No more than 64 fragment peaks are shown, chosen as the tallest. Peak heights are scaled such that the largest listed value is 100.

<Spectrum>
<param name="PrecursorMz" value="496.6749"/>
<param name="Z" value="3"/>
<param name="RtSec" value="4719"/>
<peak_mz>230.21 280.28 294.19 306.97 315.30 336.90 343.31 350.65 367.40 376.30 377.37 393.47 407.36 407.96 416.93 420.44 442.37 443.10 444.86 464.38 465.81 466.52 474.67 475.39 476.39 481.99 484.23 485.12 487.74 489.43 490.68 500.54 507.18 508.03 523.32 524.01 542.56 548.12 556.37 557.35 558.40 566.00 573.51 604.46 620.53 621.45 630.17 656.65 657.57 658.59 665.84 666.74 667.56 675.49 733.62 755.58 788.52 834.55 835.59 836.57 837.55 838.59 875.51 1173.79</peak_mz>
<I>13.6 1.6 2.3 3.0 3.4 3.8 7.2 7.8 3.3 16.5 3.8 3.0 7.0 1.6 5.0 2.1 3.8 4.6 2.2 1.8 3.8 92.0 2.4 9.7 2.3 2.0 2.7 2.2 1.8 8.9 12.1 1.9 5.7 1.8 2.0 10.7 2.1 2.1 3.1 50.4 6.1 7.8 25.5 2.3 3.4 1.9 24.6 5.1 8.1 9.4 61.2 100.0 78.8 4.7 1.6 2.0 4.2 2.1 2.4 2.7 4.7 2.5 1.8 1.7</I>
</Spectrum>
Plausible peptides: {"(+229.16)-LVDVVK(+229.16)K(+229.16)": 0.90, "(+229.16)-IVDVVK(+229.16)K(+229.16)": 0.05}
These differ only by I and L, which have the same mass.
Mods: a TMT 6/10/11-plex tag on the N-terminus, a TMT 6/10/11-plex tag on K6 and a TMT 6/10/11-plex tag on K7
Molecular formula: C61[13C]12H129N12[15N]3O16
Calculated monoisotopic mass: 1487.0055 Da
Precursor mass error: -1.8 ppm
Backbone bonds with an ion: 6 of 6
Order not fixed by the main ion series: none
Annotation, assuming the first: 315.30 [a1] | 343.31 [b1] | 367.40 [y2 2+] | 376.30 [y1] | 377.37 [y1 isotope] | 416.93 [y3 2+] | 442.37 [b2] | 466.52 [y4 2+] | 490.68 [prec-H2O 3+] | 524.01 [y5 2+] | 557.35 [b3] | 558.40 [b3 isotope] | 573.51 [y6 2+] | 656.65 [b4] | 755.58 [b5]

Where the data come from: Derived from Homo sapiens. enzyme=trypsin. Instrument used: Orbitrap Fusion Lumos. Fragmentation used: CID. Low-resolution MS/MS; allow 0.5 m/z on fragment masses.